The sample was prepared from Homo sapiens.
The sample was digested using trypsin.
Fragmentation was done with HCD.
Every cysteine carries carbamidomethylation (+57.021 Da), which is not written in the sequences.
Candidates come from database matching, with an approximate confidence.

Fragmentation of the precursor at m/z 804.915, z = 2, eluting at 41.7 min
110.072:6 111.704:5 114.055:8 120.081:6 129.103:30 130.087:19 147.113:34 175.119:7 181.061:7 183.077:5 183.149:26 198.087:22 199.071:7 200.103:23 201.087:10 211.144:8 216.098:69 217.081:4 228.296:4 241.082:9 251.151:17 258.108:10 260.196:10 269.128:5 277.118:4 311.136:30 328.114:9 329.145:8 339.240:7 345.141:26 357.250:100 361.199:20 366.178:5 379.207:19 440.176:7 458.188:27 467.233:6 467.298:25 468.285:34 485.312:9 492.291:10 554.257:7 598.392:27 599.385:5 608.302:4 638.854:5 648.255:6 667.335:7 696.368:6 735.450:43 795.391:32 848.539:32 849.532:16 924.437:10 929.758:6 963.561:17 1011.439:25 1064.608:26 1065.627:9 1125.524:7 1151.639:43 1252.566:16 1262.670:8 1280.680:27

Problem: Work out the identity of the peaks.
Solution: 147.113 [y1] | 260.196 [y2] | 357.250 [y3] | 485.312 [y4] | 598.392 [y5] | 735.450 [y6] | 848.539 [y7] | 963.561 [y8] | 1064.608 [y9] | 1151.639 [y10] | 1280.680 [y11] | 114.055 [b1] | 201.087 [b2] | 329.145 [b3] | 458.188 [b4] | 1011.439 [b9] | 129.103 [y1-H2O] | 130.087 [y1-NH3] | 339.240 [y3-H2O] | 467.298 [y4-H2O] | 468.285 [y4-NH3] | 1262.670 [y11-H2O] | 696.368 [y12-NH3²⁺] | 183.077 [b2-H2O] | 311.136 [b3-H2O] | 440.176 [b4-H2O] | 183.149 [internal PL-CO] | 198.087 [internal SQ-H2O] | 199.071 [internal ES-H2O] | 211.144 [internal PL] | 216.098 [internal SQ] | 217.081 [internal ES] | 251.151 [internal IH] | 258.108 [internal QE] | 345.141 [internal SQE] | 366.178 [internal DIH] | 379.207 [internal HLQ] | 492.291 [internal IHLQ] | 110.072 [imm(H)]

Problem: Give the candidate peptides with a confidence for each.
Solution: {"[Acetyl]-ASQESTDIHLQPLK": 0.99}

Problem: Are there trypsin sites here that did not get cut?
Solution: Count: 0.

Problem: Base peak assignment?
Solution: m/z 357.250 corresponds to y3, i.e. the last 3 residues (PLK), charge 1+.